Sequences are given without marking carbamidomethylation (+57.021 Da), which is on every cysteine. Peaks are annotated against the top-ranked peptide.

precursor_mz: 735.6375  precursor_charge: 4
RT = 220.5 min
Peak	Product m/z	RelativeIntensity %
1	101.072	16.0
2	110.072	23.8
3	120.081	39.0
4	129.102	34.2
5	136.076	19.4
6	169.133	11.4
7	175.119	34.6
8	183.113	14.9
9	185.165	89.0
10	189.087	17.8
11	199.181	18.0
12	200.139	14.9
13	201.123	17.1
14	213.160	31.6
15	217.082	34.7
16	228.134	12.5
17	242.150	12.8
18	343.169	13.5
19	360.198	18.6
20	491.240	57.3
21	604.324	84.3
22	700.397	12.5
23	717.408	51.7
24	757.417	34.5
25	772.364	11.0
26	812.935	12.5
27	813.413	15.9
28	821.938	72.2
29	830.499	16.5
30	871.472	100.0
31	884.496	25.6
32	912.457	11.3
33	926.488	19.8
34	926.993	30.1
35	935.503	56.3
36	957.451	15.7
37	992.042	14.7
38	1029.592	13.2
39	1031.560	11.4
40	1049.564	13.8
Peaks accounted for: 175.119 is y1, 360.198 is y3, 491.240 is y4, 604.324 is y5, 717.408 is y6, 830.499 is y7, 1029.592 is y9, 700.397 is y12^2, 757.417 is y13^2, 821.938 is y14^2, 871.472 is y15^2, 935.503 is y16^2, 992.042 is y17^2, 213.160 is b2, 957.451 is b9, 343.169 is y3-NH3, 884.496 is y8-NH3, 812.935 is y14-H2O^2, 926.488 is y16-H2O^2, 926.993 is y16-NH3^2, 185.165 is a2, 189.087 is int SE-CO, 200.139 is int NL-CO, 217.082 is int SE, 228.134 is int NL, 242.150 is int LQ, 101.072 is imm. Q
Best match: LVSELDDANLQVENVRDQALILMNAR (prob. 99%)
PTMs: none | Formula: C124H211N37O43S | Theoretical neutral mass: 2938.5182 Da | Cleavages seen: 14 of 25 | Measured neutral mass: 2938.521 Da

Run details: The analysed material came from Homo sapiens. Recorded for this sample: material: fibroblast cells; treatment: interleukin 1-beta; extract: nuclear protein fraction; method: data-dependent LC-MS/MS, Q Exactive, label-free. Proteolysis was carried out with trypsin. Peptides were fragmented with HCD.